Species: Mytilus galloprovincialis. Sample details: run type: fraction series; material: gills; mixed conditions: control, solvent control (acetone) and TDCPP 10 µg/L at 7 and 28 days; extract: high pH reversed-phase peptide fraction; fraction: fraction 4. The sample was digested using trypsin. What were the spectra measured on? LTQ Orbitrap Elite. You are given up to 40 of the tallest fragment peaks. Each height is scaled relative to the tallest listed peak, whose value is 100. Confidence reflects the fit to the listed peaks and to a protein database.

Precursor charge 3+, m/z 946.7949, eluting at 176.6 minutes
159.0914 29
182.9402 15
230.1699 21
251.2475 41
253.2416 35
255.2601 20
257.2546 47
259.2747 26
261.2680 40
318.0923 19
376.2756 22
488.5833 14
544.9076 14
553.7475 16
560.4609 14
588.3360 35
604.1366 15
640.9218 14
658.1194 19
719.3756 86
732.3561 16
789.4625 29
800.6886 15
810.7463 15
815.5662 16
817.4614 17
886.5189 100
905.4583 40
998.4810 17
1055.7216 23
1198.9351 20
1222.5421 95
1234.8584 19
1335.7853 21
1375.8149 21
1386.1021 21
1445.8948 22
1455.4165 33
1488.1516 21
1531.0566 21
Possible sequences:
1) [TMT6plex]-VMQMWSDDIETDSANPGENLK[TMT6plex] (confidence 0.90)
Modifications: a TMT 6/10/11-plex tag on the N-terminus and a TMT 6/10/11-plex tag on K21
Elemental formula: C115[13C]8H194N28[15N]2O42S2
Calculated monoisotopic mass: 2837.3617 Da
Bonds covered: 7 of 20
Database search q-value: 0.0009
Protein match: Peptide chain release factor subunit 3 (MGAL_10B041254, A0A8B6GPZ6)
Residues: 432-452
Measured neutral mass: 2837.363 Da
Order not fixed by the main ion series: V1-Q3, S6-D8, I9-N15, G17-L20
Annotated peaks: 376.2756 -> y(1); 789.4625 -> y(5); 886.5189 -> y(6); 588.3360 -> b(3); 719.3756 -> b(4); 905.4583 -> b(5); 1222.5421 -> b(8); 318.0923 -> int. SDD; 159.0914 -> imm. W; 230.1699 -> cleaved tag